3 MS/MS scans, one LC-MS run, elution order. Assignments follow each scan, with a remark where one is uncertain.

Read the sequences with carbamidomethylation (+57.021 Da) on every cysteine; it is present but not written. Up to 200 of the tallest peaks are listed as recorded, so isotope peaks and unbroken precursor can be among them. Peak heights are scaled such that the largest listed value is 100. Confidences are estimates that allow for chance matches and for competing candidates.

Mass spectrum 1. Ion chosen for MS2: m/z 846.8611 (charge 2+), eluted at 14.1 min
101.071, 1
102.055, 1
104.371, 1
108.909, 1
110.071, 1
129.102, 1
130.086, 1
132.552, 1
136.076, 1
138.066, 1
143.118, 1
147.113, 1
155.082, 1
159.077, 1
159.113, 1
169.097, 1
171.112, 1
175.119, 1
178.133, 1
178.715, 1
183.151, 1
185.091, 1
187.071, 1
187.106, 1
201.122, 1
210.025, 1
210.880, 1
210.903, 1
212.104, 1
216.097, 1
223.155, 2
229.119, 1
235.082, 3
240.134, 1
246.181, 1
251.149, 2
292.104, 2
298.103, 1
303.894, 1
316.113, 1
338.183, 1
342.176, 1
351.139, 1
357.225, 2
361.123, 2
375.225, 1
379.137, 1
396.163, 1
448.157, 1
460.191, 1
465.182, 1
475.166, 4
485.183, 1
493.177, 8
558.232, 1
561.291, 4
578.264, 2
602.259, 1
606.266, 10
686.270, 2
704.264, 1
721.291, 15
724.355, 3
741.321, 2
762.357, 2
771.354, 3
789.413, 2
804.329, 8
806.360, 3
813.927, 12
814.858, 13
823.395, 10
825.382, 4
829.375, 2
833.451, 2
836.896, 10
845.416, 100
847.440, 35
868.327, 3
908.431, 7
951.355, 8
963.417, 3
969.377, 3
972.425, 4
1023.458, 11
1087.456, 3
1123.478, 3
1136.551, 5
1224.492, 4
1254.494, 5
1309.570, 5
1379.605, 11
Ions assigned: 147.113: y1; 246.181: y2; 375.225: y3; 561.291: y5; 724.355: y6; 972.425: y8; 1087.456: y9; 235.082: b2; 292.104: b3; 379.137: b4; 493.177: b5; 606.266: b6; 721.291: b7; 868.327: b8; 969.377: b9; 485.183: b9²⁺; 129.102: y1-H2O; 130.086: y1-NH3; 908.431: y8-CH4SO; 1023.458: y9-CH4SO; 1136.551: y10-CH4SO; 361.123: b4-H2O; 475.166: b5-H2O; 704.264: b7-NH3; 804.329: b8-CH4SO; 951.355: b9-H2O; 351.139: a4; 465.182: a5; 814.858: parent-CH4SO²⁺; 298.103: internal GEE-H2O; 316.113: internal GEE; 102.055: imm E; 110.071: imm H; 136.076: imm Y
Leading candidate: HN(-17.03)GSNLDM(+15.99)TYGEEVK
Certainty: fair, 70%

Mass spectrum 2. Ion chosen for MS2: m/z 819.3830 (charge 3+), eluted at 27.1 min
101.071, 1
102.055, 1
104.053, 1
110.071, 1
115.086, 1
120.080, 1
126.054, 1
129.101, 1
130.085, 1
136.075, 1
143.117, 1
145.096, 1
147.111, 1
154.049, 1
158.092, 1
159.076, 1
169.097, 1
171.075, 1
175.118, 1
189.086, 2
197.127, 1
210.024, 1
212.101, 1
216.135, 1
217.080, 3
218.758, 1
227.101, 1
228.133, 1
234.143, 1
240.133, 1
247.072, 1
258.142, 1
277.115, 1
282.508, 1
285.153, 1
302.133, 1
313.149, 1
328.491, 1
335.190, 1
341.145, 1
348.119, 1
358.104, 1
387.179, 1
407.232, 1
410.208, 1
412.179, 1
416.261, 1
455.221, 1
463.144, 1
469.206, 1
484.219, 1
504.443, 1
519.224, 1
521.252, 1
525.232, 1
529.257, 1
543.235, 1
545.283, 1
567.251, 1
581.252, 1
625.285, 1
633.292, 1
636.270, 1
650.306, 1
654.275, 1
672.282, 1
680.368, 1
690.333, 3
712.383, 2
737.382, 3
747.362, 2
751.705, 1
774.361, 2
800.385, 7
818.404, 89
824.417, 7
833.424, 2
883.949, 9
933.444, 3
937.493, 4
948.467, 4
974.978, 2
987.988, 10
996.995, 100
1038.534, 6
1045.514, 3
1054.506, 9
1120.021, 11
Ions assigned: 175.118: y1; 416.261: y4; 680.368: y6; 737.382: y7; 824.417: y8; 937.493: y9; 1038.534: y10; 833.424: y15²⁺; 883.949: y16²⁺; 948.467: y17²⁺; 996.995: y18²⁺; 1054.506: y19²⁺; 1120.021: y20²⁺; 217.080: b2; 348.119: b3; 463.144: b4; 158.092: y1-NH3; 987.988: y18-H2O²⁺; 1045.514: y19-H2O²⁺; 189.086: a2; 159.076: internal GT; 227.101: internal PE; 240.133: internal LSG-H2O; 247.072: internal MD; 258.142: internal LSG; 102.055: imm E; 104.053: imm M; 136.075: imm Y
Leading candidate: SEMDPETNEREVTLSGTYGALR with an M+1 precursor
Certainty: good, 90%
From protein: K Homology domain-containing protein (PPAR00522_LOCUS8358, A0A7S0UXS2)

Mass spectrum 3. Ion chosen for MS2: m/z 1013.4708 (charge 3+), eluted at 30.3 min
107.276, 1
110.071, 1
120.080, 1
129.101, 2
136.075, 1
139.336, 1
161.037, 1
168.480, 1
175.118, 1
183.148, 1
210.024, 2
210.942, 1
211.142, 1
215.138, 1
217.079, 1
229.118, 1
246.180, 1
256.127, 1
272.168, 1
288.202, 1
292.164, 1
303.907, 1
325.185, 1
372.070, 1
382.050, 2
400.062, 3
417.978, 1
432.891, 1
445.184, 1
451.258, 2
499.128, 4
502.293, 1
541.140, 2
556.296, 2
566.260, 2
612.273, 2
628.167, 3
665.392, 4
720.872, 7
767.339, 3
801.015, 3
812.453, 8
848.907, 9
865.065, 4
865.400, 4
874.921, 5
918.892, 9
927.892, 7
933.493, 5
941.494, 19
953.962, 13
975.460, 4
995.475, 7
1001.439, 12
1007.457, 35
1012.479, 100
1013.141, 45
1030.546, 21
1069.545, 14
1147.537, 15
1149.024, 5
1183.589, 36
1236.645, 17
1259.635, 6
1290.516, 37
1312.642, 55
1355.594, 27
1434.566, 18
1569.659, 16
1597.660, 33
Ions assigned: 175.118: y1; 288.202: y2; 451.258: y3; 665.392: y5; 812.453: y6; 941.494: y7; 1069.545: y8; 1183.589: y9; 1312.642: y10; 720.872: y11²⁺; 975.460: y16²⁺; 217.079: b2; 445.184: b4; 1001.439: b9; 1290.516: b12; 1434.566: b14; 1597.660: b15; 927.892: b17²⁺; 918.892: b17-H2O²⁺; 1007.457: parent-NH3³⁺; 215.138: internal TL; 229.118: internal LD; 292.164: internal YK; 120.080: imm F; 136.075: imm Y
Leading candidate: ESLDAAREESSDSGYKENQEFTLYIR with an M+1 precursor
Certainty: good, 90%
From protein: Uncharacterized protein (PPAR00522_LOCUS5921, A0A7S0YCV1)

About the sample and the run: Derived from Polytomella sp. SAG 198.80. Conditions of this sample: strain: SAG 198.80; material: cells; medium: HAP medium with acetate (1 gC/L); time: exponential growth phase. Proteins were subjected to digestion with trypsin. MS used: Q Exactive HF.